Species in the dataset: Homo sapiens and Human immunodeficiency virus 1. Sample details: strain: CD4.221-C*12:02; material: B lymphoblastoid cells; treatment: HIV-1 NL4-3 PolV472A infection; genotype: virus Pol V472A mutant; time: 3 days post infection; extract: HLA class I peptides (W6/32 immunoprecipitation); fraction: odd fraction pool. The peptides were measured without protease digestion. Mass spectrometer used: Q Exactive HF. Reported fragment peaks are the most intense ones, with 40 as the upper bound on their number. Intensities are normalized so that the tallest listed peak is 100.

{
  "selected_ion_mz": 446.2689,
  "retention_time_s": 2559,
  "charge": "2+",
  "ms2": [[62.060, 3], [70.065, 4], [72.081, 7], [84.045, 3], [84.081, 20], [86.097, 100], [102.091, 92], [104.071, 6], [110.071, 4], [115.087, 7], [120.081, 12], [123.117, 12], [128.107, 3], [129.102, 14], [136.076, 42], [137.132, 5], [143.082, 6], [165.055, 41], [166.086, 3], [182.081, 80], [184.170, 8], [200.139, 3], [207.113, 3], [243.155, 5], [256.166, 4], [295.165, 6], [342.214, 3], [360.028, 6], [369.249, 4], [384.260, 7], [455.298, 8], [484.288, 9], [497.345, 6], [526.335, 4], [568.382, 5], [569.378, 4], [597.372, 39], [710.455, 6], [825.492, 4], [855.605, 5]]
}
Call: AAAKAALIY [0.75]; VRVELLY [0.25]
More than one sequence is compatible with the scan.
Explained peaks for the leading candidate:
  84.081 imm(K-NH3)
  86.097 imm(L/I)
  115.087 a2
  136.076 imm(Y)
  143.082 b2
  182.081 y1
  200.139 internal AK
  256.166 internal AAL
  295.165 y2
  342.214 b4
  369.249 internal AALI
  384.260 internal KAAL
  484.288 b6
  569.378 a7
  597.372 b7
  710.455 b8